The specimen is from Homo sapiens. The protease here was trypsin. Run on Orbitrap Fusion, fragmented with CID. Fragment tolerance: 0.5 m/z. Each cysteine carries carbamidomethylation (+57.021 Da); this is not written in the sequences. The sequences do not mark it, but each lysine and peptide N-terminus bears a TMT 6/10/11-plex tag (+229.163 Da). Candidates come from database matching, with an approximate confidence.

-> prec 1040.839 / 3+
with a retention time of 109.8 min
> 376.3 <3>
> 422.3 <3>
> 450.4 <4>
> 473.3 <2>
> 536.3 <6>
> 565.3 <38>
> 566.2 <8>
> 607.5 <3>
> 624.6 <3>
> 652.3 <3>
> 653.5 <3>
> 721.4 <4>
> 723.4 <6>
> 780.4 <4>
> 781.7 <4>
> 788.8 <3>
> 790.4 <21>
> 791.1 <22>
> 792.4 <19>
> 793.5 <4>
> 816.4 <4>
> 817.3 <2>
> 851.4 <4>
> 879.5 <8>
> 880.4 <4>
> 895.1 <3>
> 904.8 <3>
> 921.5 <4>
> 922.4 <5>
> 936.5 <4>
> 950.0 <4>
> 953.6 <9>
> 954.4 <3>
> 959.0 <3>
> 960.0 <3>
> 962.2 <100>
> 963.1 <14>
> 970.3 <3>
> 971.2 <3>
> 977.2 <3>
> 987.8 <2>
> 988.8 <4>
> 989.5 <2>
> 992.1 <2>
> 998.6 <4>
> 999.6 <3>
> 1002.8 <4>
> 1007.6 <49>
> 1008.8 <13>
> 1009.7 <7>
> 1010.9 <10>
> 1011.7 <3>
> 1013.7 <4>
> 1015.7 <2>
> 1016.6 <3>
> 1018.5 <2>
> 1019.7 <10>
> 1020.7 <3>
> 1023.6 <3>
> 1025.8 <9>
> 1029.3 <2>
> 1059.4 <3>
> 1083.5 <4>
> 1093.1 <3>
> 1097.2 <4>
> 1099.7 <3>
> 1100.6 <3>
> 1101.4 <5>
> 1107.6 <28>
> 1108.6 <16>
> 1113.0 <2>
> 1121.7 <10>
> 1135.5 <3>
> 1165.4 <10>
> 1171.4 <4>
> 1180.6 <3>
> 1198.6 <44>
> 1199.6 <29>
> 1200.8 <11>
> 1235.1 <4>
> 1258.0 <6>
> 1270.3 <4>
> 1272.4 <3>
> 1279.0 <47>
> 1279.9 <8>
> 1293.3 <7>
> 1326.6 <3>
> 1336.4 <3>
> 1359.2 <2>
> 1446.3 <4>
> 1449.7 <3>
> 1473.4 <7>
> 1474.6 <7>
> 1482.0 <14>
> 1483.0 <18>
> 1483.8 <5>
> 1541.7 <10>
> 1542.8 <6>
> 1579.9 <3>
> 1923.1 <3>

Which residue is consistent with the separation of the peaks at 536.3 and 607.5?
The spacing comes out at 71.2. That corresponds to alanine (A), residue mass 71.0.

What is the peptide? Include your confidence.
1) GYDSAGVGFDGGNDKDWEANACK - secure, 99%

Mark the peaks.
| m/z | ion |
|---|---|
| 376.3 | y1+ |
| 422.3 | a2+ |
| 450.4 | b2+ |
| 536.3 | y2+ |
| 565.3 | b3+ |
| 566.2 | b3+ M+1 |
| 607.5 | y3+ |
| 652.3 | b4+ |
| 721.4 | y4+ |
| 723.4 | b5+ |
| 780.4 | b6+ |
| 790.4 | y9++ |
| 792.4 | y5+ |
| 793.5 | y5+ M+1 |
| 851.4 | a7+ |
| 879.5 | b7+ |
| 880.4 | b7+ M+1 |
| 921.5 | y6+ |
| 936.5 | b8+ |
| 950.0 | b15++ |
| 962.2 | y13++ |
| 1007.6 | b16++ |
| 1019.7 | y14++ |
| 1083.5 | b9+ |
| 1093.1 | y15++ |
| 1100.6 | b17++ |
| 1107.6 | y7+ |
| 1108.6 | y7+ M+1 |
| 1121.7 | y16++ |
| 1165.4 | b18++ |
| 1180.6 | b10-H2O+ |
| 1198.6 | b10+ |
| 1235.1 | y19++ |
| 1279.0 | y20++ |
| 1293.3 | b21++ |
| 1541.7 | b14+ |
| 1542.8 | b14+ M+1 |
| 1579.9 | y9+ |
| 1923.1 | y13+ |

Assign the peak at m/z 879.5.
m/z 879.5 corresponds to b7+, i.e. the first 7 residues (GYDSAGV), charge 1+.

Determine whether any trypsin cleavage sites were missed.
Missed sites: 1, after K15.